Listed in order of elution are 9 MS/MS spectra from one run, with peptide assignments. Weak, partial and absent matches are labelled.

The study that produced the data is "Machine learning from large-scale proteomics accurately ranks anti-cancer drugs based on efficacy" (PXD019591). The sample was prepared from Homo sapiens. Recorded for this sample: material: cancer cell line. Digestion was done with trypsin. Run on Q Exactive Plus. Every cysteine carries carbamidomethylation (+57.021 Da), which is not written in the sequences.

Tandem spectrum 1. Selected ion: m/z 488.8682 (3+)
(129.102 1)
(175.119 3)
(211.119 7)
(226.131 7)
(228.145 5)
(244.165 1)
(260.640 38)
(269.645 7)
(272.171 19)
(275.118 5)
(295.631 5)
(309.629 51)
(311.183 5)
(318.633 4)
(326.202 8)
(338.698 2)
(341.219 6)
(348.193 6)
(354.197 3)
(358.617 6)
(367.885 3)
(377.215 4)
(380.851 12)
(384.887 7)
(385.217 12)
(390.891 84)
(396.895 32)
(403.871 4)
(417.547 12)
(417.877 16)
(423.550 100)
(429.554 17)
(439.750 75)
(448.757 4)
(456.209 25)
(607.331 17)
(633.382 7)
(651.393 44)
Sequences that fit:
1) S[+79.9663]RS[+79.9663]RS[+79.9663]PGRPPK, 90%
Modifications: phosphorylation on S1, phosphorylation on S3 and phosphorylation on S5
Theoretical neutral mass: 1463.5837 Da
Matched intensity: 16%
Taxon: Homo sapiens
Observed mass: 1463.583 Da
Matched peaks: 129.10: y1-H2O, 226.13: b2-H3PO4, 244.17: y2, 275.12: b4-H3PO4(2+), 326.20: y6(2+), 341.22: y3, 358.62: b5-H3PO4(2+), 456.21: precursor-H3PO4(3+), 651.39: y6

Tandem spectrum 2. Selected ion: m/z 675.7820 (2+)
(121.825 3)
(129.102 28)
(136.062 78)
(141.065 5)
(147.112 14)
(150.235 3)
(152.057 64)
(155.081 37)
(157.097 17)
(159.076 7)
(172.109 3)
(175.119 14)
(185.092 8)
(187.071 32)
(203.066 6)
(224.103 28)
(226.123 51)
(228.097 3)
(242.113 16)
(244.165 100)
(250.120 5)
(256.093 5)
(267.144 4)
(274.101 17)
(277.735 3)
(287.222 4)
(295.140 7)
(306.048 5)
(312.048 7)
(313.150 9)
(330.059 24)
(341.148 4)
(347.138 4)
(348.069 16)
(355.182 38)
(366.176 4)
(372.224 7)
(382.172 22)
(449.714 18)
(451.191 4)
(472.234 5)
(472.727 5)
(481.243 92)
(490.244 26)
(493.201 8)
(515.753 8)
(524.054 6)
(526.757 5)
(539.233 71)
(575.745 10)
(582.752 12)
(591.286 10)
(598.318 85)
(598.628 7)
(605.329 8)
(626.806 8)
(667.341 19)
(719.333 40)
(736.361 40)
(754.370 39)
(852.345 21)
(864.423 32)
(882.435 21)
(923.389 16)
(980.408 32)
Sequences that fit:
1) ADSPGASS[+79.9663]PEQPK, 95%
Modifications: phosphorylation on S8
Theoretical neutral mass: 1349.5500 Da
Matched intensity: 50%
Taxon: Homo sapiens
Observed mass: 1349.549 Da
Matched peaks: 129.10: y1-H2O, 147.11: y1, 155.08: int. PG, 157.10: int. SP-CO, 159.08: a2, 185.09: int. SP, 187.07: b2, 203.07: int. DS, 224.10: int. SPG-H2O, 242.11: int. SPG, 244.17: y2, 256.09: b3-H2O, 274.10: b3, 313.15: int. SPGA, 372.22: y3, 490.24: y10-H3PO4(2+), 539.23: y10(2+), 582.75: y11(2+), 598.32: y5, 667.34: y6-H3PO4, 754.37: y7-H3PO4, 852.35: y7, 882.44: y9-H3PO4, 923.39: y8, 980.41: y9

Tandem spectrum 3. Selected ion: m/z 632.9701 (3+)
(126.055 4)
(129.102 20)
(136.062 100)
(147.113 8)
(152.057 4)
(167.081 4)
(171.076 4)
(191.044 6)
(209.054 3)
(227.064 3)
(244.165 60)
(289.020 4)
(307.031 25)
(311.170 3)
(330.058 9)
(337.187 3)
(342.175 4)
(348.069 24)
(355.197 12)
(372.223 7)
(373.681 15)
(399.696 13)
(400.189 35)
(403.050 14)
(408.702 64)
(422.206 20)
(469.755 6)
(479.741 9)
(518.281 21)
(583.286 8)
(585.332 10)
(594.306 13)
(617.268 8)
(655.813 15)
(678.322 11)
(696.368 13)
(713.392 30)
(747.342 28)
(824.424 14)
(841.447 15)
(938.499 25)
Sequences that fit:
1) QSLTHQS[+79.9663]PPQQNVQPK, 95%
Modifications: phosphorylation on S7
Theoretical neutral mass: 1895.8891 Da
Matched intensity: 39%
Taxon: Homo sapiens
Observed mass: 1895.888 Da
Matched peaks: 129.10: y1-H2O, 147.11: y1, 244.17: y2, 311.17: b3-H2O, 342.18: int. QNV, 355.20: y3-NH3, 372.22: y3, 469.76: y8(2+), 479.74: b9-H3PO4(2+), 518.28: y9(2+), 585.33: y5, 678.32: b6-NH3, 696.37: y6-NH3, 713.39: y6, 824.42: y7-NH3, 841.45: y7, 938.50: y8

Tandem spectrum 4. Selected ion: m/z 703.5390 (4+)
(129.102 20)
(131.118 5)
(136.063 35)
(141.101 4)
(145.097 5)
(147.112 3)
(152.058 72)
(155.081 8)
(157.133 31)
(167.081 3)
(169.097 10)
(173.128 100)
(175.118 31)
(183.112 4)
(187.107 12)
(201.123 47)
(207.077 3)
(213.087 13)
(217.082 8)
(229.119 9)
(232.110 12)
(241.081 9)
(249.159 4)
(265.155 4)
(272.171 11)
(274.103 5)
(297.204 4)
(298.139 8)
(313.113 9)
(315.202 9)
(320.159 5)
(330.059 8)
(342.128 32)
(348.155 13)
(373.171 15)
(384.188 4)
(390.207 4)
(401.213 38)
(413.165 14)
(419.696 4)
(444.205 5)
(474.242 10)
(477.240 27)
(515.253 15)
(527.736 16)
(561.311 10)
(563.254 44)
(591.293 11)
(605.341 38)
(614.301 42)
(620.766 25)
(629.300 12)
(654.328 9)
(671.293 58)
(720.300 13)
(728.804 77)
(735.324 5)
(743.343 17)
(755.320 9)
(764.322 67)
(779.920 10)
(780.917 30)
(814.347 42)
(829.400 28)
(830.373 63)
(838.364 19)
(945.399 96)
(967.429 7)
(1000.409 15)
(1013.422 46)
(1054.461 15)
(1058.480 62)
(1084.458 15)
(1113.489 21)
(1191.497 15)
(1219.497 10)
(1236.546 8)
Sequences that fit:
1) SLLDNTES[+79.9663]DQTADTDASESHHSTNR, 60%
2) SLLDNT[+79.9663]ESDQTADTDASESHHSTNR, 35%
The fragments leave the site open.
Taxon: Homo sapiens
Observed mass: 2810.127 Da
Matched peaks for the leading candidate: 173.13: a2, 175.12: y1, 183.11: b2-H2O, 201.12: b2, 274.10: int. DAS, 390.21: y3, 419.70: y7(2+), 444.21: int. LDNT, 477.24: y4, 527.74: y9(2+), 563.25: y10(2+), 614.30: y5, 620.77: y11(2+), 671.29: y12(2+), 728.80: y13(2+), 755.32: y14-H2O(2+), 764.32: y14(2+), 967.43: y8, 1054.46: y9

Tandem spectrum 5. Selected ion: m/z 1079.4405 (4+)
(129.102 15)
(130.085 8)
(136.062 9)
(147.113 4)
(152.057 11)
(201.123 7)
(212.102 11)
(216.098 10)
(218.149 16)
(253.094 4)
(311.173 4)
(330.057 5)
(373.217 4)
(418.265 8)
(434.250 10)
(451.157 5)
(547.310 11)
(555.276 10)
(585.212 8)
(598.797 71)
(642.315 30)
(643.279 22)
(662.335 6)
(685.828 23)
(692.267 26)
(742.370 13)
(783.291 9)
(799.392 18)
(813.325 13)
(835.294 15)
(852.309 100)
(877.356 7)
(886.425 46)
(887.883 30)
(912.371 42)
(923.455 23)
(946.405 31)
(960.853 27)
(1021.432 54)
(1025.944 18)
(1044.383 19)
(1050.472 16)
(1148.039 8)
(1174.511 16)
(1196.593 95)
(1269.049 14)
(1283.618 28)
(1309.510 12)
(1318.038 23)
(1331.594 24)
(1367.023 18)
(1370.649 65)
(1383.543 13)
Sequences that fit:
1) NTADHDES[+79.9663]PPRT[+79.9663]PTGNAPSSES[+79.9663]DIDISSPNVSHDESIAK, 30%
2) NTADHDES[+79.9663]PPRT[+79.9663]PTGNAPSS[+79.9663]ESDIDISSPNVSHDESIAK, 25%
3) NTADHDES[+79.9663]PPRT[+79.9663]PTGNAPS[+79.9663]SESDIDISSPNVSHDESIAK, 25%
The fragments leave the site open.
Observed mass: 4313.733 Da
Matched peaks for the leading candidate: 129.10: y1-H2O, 130.09: y1-NH3, 147.11: y1, 201.12: y2-NH3, 212.10: int. PN, 216.10: b2, 218.15: y2, 253.09: int. DH, 311.17: int. PNV, 418.27: y4, 547.31: y5, 598.80: y11(2+), 642.32: y12(2+), 662.34: y6, 685.83: y13(2+), 692.27: b12-H3PO4(2+), 742.37: y14(2+), 783.29: b7, 799.39: y7, 852.31: b8-H3PO4, 886.43: y8, 912.37: b17-H3PO4(2+), 1044.38: b19-H2O(2+), 1196.59: y11, 1283.62: y12, 1370.65: y13, 1383.54: b12-H3PO4

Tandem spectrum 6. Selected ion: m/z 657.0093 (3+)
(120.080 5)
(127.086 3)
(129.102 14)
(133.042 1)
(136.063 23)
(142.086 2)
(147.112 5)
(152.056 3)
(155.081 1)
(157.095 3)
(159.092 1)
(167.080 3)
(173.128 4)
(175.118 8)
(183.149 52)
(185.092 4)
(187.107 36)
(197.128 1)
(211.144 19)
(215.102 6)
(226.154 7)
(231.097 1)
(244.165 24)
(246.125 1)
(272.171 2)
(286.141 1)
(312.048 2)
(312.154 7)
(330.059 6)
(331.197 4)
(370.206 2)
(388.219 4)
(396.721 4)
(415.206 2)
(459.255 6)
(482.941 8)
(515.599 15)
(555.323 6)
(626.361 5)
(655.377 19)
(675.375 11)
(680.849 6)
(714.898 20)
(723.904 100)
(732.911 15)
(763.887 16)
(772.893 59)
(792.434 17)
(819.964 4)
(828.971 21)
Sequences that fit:
1) DVPLPSTIRPAS[+79.9663]PVAGSPK, 95%
Modifications: phosphorylation on S12
Theoretical neutral mass: 1968.0081 Da
Matched intensity: 74%
Taxon: Homo sapiens
Observed mass: 1968.006 Da
Matched peaks: 129.10: y1-H2O, 147.11: y1, 157.10: y3-H2O(2+), 167.08: int. PS-H2O, 183.15: int. PL-CO, 185.09: int. PS, 187.11: a2, 197.13: int. VP, 211.14: int. PL, 215.10: b2, 226.15: y2-H2O, 244.17: y2, 286.14: int. PST, 312.15: b3, 331.20: y3, 370.21: y4-H2O, 388.22: y4, 459.26: y5, 555.32: int. PSTIR, 655.38: y7, 675.38: y14-H3PO4(2+), 680.85: y13(2+), 723.90: y15-H3PO4(2+), 763.89: y15-H2O(2+), 772.89: y15(2+), 828.97: y17-H3PO4(2+)

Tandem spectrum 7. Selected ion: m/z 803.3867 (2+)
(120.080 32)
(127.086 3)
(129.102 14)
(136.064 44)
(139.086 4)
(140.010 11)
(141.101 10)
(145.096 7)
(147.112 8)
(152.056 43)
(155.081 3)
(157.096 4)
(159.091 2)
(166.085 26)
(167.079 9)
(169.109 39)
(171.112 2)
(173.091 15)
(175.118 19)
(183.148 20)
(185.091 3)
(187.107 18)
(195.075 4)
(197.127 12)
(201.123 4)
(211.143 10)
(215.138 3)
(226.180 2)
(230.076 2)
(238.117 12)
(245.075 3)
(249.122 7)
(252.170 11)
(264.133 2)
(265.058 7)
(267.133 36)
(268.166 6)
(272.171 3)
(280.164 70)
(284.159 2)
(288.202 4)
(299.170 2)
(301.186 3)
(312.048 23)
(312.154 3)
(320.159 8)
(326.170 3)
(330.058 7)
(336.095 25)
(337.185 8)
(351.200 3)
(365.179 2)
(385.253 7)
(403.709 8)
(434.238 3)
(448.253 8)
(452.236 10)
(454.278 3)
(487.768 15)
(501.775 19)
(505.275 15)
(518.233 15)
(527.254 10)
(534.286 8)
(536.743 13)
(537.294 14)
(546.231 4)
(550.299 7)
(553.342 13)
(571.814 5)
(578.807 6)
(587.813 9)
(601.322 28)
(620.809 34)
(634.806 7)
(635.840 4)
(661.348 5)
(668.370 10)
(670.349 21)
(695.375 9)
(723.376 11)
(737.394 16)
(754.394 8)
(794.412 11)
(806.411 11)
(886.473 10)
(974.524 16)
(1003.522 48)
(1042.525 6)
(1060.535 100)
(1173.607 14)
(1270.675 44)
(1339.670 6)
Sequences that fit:
1) APS[+79.9663]PLGPTRDPVATF, 99%
Modifications: phosphorylation on S3
Theoretical neutral mass: 1604.7600 Da
Matched intensity: 39%
Taxon: Homo sapiens
Observed mass: 1604.759 Da
Matched peaks: 120.08: F immonium, 141.10: a2, 166.09: y1, 238.12: b3-H3PO4, 249.12: y2-H2O, 267.13: y2, 268.17: int. PLG, 312.15: int. DPV, 320.16: y3-H2O, 336.10: b3, 448.25: b5-H3PO4, 505.28: b6-H3PO4, 518.23: a5, 534.29: y5, 536.74: b10(2+), 546.23: b5, 578.81: y11-NH3(2+), 634.81: b12(2+), 635.84: y12(2+), 670.35: y13-H3PO4(2+), 754.39: precursor-H3PO4(2+), 1003.52: y9, 1042.53: y10-H2O, 1060.54: y10, 1173.61: y11, 1270.68: y12

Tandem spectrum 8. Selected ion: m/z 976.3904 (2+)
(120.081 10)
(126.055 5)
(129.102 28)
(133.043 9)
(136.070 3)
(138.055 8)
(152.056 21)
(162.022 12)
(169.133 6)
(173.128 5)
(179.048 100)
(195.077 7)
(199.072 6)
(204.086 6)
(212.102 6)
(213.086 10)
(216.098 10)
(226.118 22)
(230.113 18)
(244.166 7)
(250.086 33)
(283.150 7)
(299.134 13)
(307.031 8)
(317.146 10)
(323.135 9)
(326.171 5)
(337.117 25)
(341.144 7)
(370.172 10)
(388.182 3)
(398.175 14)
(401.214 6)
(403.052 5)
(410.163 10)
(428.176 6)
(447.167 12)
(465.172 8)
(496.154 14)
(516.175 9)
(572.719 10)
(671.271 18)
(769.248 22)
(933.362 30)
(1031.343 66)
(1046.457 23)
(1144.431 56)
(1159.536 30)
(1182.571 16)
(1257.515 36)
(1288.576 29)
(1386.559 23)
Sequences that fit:
1) RGS[+79.9663]DASDFDLLETQSAC, 98%
Modifications: phosphorylation on S3
Theoretical neutral mass: 1950.7667 Da
Matched intensity: 74%
Taxon: Homo sapiens
Observed mass: 1950.766 Da
Matched peaks: 120.08: F immonium, 133.04: C(cam) immonium, 179.05: y1, 212.10: int. TQ-H2O, 216.10: int. QS, 230.11: int. TQ, 250.09: y2, 283.15: b3-H3PO4, 299.13: int. TQS-H2O, 317.15: int. TQS, 337.12: y3, 388.18: int. TQSA, 398.18: b4-H3PO4, 447.17: y4-H2O, 465.17: y4, 496.15: b4, 516.18: b9(2+), 572.72: b10(2+), 671.27: b7-H3PO4, 769.25: b7, 933.36: b9-H3PO4, 1031.34: b9, 1046.46: b10-H3PO4, 1144.43: b10, 1159.54: b11-H3PO4, 1257.52: b11, 1288.58: b12-H3PO4, 1386.56: b12

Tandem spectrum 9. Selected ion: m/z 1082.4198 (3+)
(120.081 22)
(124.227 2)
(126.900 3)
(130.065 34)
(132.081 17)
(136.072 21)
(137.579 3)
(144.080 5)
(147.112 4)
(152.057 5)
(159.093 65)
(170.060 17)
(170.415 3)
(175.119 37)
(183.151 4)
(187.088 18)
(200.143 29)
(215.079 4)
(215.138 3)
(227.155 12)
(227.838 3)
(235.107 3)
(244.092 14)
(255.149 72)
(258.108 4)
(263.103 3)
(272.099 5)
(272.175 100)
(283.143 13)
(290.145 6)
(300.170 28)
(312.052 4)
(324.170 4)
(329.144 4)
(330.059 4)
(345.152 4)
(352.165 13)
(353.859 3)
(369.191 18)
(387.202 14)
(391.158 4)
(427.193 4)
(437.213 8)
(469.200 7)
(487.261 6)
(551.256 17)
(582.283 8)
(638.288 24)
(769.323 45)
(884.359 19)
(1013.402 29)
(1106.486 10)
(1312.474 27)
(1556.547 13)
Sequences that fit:
1) WLSVDFNNWKDWEDDS[+79.9663]DEDMSNFDR, 99%
Modifications: phosphorylation on S16
Theoretical neutral mass: 3244.2394 Da
Matched intensity: 56%
Taxon: Homo sapiens
Observed mass: 3244.238 Da
Matched peaks: 120.08: F immonium, 159.09: W immonium, 175.12: y1, 235.11: int. DF-CO, 263.10: int. DF, 272.18: a2, 290.15: y2, 300.17: b2, 369.19: b3-H2O, 387.20: b3, 437.21: y3, 551.26: y4, 638.29: y5, 769.32: y6, 884.36: y7, 1013.40: y8, 1312.47: y11-H3PO4, 1556.55: y13-H3PO4